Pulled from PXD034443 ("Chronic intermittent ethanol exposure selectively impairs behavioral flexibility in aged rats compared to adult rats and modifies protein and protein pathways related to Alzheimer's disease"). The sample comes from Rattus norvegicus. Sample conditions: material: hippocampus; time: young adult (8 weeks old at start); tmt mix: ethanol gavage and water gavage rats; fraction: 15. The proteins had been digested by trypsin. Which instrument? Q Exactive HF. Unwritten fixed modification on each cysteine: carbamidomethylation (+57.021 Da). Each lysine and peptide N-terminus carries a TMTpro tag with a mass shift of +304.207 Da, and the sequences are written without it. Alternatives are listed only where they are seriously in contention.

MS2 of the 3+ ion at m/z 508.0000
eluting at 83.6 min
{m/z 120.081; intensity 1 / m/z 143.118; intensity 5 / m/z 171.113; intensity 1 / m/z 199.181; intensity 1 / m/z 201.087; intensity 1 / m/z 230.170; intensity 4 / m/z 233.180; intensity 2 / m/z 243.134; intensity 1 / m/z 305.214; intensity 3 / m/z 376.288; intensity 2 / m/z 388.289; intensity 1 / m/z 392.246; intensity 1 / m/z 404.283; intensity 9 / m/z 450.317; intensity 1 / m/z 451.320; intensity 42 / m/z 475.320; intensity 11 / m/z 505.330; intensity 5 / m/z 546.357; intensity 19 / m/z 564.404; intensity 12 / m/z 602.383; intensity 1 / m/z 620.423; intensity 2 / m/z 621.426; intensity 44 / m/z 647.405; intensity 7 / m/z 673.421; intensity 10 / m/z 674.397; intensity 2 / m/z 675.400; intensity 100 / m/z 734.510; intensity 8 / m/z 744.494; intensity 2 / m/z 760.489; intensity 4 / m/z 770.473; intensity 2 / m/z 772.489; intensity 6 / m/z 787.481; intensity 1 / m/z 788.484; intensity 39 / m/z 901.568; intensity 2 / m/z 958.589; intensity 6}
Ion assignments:
451.320,y1 +K
564.404,y2 +I
621.426,y3 +G
734.510,y4 +L
404.283,b1 +V
475.320,b2 +A
546.357,b3 +A
675.400,b4 +E
788.484,b5 +I
901.568,b6 +L
958.589,b7 +G
770.473,b5-H2O
376.288,a1
647.405,a4
760.489,a5
143.118,internal LG-CO
171.113,internal LG
201.087,internal AE
243.134,internal EI
305.214,cleaved tag
First choice: VAAEILGIK
Chance of being right: 0.99
PTMs: only the fixed ones
Calculated mass: 1520.9787 Da
Precursor mass error: -0.4 ppm
Explained intensity: 89%
Bonds covered: 8 of 8
Neutral mass: 1520.978 Da
Residues the ladder does not order: none